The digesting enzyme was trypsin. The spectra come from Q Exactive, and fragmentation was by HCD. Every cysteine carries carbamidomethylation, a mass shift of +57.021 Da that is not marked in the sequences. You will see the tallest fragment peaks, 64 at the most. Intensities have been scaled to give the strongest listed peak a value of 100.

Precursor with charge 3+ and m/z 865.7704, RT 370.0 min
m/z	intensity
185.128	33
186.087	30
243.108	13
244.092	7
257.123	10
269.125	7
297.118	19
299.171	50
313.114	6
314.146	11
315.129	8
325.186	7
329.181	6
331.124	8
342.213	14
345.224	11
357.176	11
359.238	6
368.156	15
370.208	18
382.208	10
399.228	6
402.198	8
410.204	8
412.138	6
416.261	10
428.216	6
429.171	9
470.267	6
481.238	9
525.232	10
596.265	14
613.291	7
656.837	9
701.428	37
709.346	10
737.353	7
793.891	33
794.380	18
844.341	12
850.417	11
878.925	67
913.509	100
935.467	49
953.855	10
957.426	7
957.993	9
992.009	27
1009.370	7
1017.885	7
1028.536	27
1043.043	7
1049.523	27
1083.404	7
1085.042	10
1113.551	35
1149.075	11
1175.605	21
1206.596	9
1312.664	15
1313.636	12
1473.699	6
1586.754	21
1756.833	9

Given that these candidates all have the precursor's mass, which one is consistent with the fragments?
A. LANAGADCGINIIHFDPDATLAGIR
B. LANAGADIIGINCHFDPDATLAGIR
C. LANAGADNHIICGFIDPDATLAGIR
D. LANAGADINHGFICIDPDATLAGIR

(B)
b and y ion matches: 17 for A, 21 for B, 14 for C and 15 for D.

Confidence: confident, 99%
Peak labels: 913.509 is y9+, 878.925 is y16++, 299.171 is b3+, 935.467 is y17++, 701.428 is y7+, 1113.551 is y21++, 185.128 is b2+, 186.087 is int. AN, 1028.536 is y10+, 992.009 is y18++, 1049.523 is y19++, 1175.605 is y11+, 370.208 is b4+, 1312.664 is y12+, 596.265 is b7-NH3+, 342.213 is y7-H2O++, 243.108 is int. NAG, 345.224 is y3+, 1149.075 is y22++, 850.417 is y15++, 357.176 is int. GADI, 314.146 is int. ANAG, 1085.042 is y20++, 709.346 is b8-NH3+, 257.123 is int. ANA, 416.261 is y4+, 481.238 is b6-NH3+, 656.837 is y12++, 1756.833 is y16+, 315.129 is int. AGAD, 410.204 is b5-NH3+, 613.291 is b7+, 244.092 is int. GAD, 412.138 is int. NCH